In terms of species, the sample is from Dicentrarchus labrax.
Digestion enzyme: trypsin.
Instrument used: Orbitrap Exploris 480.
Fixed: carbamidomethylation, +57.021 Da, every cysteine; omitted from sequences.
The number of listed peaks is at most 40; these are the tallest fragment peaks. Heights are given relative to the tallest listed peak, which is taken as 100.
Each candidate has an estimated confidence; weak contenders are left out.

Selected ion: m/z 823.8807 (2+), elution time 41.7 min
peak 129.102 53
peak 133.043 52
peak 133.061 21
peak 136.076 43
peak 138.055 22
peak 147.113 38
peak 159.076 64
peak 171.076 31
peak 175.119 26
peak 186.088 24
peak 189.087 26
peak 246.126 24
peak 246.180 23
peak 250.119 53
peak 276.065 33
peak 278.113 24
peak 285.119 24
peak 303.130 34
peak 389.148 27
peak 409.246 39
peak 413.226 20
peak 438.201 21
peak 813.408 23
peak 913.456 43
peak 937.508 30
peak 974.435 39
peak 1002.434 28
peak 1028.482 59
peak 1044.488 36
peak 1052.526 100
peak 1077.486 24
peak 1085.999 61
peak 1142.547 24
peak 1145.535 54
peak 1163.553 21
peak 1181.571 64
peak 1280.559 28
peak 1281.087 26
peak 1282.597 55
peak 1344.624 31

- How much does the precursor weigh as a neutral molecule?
  It is 1645.747 Da, since (m/z − 1.00728) × 2 gives that value.

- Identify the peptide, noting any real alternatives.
  STNYEN[Deamidated]GEQTLYVK (0.98)

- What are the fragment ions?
    1052.526 y9
  1181.571 y10
  129.102 y1-H2O
  136.076 imm Y
  409.246 y3
  147.113 y1
  303.130 b3
  1344.624 y11
  171.076 b2-H2O
  937.508 y8
  189.087 b2
  285.119 b3-H2O
  246.180 y2
  1163.553 y10-H2O

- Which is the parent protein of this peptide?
  Protein Z, vitamin K-dependent plasma glycoprotein a (proza, A0A8C4GXA1), residues 250 to 263.

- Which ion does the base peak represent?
  m/z 1052.526: y9, the last 9 residues (NGEQTLYVK), charge 1+.

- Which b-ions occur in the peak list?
  b2 and b3.